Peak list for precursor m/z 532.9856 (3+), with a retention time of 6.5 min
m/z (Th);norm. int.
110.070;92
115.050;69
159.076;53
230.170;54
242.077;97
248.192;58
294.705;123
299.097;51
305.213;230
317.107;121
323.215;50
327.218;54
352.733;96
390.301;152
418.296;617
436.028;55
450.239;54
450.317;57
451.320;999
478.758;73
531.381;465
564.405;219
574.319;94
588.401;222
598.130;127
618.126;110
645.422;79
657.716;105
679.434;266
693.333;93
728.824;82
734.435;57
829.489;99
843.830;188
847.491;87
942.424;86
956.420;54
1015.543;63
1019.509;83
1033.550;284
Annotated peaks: 451.32 y1 +K(tmtpro) | 564.41 y2 +I | 679.43 y3 +D | 418.30 b1 +(tmtpro)-I | 531.38 b2 +I | 588.40 b3 +G | 645.42 b4 +G | 847.49 b6 +SD | 1033.55 b8 +AD | 829.49 b6-H2O | 1015.54 b8-H2O | 390.30 a1 | 115.05 internal GG | 317.11 internal GGSD | 305.21 cleaved tag
Proposed sequence: (tmtpro)-IIGGSDADIK(tmtpro)
Reliability: 99%
Theoretical neutral mass: 1595.9380 Da; Share of listed intensity explained: 66%; Cleavages seen: 8 of 9; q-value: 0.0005; Source protein: Complement C1s subcomponent (C1S, P09871); Location: 438-447; Organism: Homo sapiens; Precursor neutral mass: 1595.935 Da; Residues the ladder does not order: S5-D6

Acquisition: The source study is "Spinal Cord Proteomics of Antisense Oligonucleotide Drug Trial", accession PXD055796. Organism(s): Homo sapiens. Recorded for this sample: run type: fraction series; material: spinal cord tissue; extract: high-pH reversed-phase peptide fraction; fraction: 86. The peptides come from proteins digested with trypsin. Mass spectrometer Orbitrap Astral, fragmentation HCD.